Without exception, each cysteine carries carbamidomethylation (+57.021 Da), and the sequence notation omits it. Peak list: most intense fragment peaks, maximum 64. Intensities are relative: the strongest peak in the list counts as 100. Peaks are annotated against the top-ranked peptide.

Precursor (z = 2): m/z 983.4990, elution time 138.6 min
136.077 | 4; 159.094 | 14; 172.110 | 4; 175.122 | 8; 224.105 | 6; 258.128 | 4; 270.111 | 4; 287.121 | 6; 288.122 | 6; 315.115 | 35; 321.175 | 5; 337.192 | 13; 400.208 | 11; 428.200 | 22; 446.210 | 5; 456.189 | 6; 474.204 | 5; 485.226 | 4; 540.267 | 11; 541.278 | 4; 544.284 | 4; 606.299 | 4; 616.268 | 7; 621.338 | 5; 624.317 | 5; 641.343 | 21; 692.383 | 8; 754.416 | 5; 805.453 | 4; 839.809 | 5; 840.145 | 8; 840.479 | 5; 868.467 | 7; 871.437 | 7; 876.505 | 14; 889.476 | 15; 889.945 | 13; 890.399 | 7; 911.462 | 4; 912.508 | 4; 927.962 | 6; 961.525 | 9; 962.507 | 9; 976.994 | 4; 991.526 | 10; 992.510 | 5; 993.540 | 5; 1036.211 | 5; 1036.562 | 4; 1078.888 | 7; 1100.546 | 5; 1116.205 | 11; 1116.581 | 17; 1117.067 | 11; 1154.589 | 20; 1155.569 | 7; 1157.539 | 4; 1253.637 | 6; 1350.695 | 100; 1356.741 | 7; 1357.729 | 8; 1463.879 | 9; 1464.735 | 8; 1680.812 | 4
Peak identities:
ion	m/z
y1 +R	175.12
y5	621.34
y6 +A	692.38
y7 +L	805.45
y8 +A	876.51
y9 +D	991.53
y10 +Y	1154.59
y11 +V	1253.64
y12 +P	1350.70
y15 +GCL	1680.81
b6	616.27
a3	258.13
internal PGC	315.12
internal PGCL	428.20
internal PGCLPV	624.32
Imm-Y	136.08
Top candidate: GMPGCLPVYDALAGEFIR, firm
Modified residues: only the fixed ones
Molecular formula: C88H136N22O25S2
Calculated mass: 1964.9488 Da
From protein: Endoplasmic reticulum resident protein 29 (ERP29, P30040)
Cleavage: one end was not made by the enzyme

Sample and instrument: The sample is from Homo sapiens. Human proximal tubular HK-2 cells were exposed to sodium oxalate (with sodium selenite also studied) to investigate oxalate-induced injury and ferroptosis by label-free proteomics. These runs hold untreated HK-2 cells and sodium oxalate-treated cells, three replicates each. Conditions of this sample: strain: HK-2; material: cells; treatment: sodium oxalate. Protease: trypsin. Spectra from Q Exactive, fragmentation method HCD.